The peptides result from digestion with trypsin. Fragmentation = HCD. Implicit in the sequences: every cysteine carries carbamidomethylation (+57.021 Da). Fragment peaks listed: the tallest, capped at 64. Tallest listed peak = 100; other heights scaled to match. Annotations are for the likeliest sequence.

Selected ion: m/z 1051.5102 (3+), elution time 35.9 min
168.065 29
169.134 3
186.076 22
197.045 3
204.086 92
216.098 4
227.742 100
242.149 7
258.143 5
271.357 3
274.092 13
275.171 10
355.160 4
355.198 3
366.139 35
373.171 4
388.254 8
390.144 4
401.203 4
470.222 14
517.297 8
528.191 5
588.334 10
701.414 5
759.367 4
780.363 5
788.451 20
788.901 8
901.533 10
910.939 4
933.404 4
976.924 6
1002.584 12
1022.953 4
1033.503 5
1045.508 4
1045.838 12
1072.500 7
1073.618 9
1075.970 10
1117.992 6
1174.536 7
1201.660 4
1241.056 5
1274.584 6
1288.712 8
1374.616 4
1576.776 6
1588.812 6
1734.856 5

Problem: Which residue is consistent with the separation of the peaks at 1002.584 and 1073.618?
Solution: The distance between the peaks is 71.034, which fits the residue mass of alanine (A), 71.037.

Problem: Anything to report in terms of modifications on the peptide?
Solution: No.

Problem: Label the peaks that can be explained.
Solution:
mz,ion
258.143,y2-NH3
275.171,y2
388.254,y3
390.144,internal TCQ
401.203,internal SLAE
517.297,y4
588.334,y5
701.414,y6
759.367,b7
788.451,y7
788.901,y14^2
901.533,y8
1002.584,y9
1045.508,precursor-H2O^3
1045.838,precursor-NH3^3
1072.500,b10
1073.618,y10
1288.712,y12
1374.616,b13

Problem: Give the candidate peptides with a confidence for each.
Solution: LPSSSTWGQQSNTTTCQSQATLSLAEIQK
Chance of being right: 99%

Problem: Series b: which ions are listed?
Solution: b7, b10 and b13.

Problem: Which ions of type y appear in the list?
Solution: y2, y3, y4, y5, y6, y7, y8, y9, y10, y12 and y14.

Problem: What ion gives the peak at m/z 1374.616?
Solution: Peak at m/z 1374.616, assigned b13: the first 13 residues (LPSSSTWGQQSNT), charge 1+.